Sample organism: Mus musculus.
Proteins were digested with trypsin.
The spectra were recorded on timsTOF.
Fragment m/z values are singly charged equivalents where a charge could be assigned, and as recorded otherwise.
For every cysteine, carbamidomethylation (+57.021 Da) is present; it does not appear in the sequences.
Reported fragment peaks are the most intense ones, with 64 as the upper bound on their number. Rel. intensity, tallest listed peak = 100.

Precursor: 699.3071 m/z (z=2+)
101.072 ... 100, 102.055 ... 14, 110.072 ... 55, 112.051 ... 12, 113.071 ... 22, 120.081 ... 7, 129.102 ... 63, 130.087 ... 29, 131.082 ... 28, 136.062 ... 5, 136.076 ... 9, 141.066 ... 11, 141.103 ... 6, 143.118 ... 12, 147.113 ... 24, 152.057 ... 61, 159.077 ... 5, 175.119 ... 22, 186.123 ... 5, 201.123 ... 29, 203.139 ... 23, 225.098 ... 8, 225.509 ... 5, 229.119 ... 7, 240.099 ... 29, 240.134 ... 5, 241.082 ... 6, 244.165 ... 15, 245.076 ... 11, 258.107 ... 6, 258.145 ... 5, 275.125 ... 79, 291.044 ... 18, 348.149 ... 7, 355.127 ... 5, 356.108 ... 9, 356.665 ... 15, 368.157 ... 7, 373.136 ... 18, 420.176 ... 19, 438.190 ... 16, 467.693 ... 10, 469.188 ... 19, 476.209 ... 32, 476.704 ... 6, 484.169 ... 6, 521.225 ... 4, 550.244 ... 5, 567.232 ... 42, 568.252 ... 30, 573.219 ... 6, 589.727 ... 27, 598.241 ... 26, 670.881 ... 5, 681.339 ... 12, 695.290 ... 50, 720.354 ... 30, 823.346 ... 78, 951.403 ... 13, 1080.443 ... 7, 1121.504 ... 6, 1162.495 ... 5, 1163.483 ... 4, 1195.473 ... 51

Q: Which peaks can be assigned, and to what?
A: 101.07 imm. Q; 102.06 imm. E; 110.07 imm. H; 136.08 imm. Y; 201.12 int DL-CO; 203.14 y2; 229.12 int DL; 240.10 int EQ-H2O; 245.08 int ED; 258.11 int EQ; 275.13 b2; 348.15 b5(2+); 355.13 int QED-H2O; 373.14 int QED; 420.18 b3-H2O; 438.19 b3; 467.69 b7-NH3(2+); 476.21 b7(2+); 567.23 b4; 589.73 b9-NH3(2+); 598.24 b9(2+); 695.29 b5; 823.35 b6; 951.40 b7; 1080.44 b8; 1195.47 b9

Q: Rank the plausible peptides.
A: HHYEQQQEDLA
Conf.: 0.99
Next best: n/a

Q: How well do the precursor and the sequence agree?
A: The error is -0.8 ppm relative to the theoretical m/z of 699.3077.

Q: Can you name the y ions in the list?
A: y2.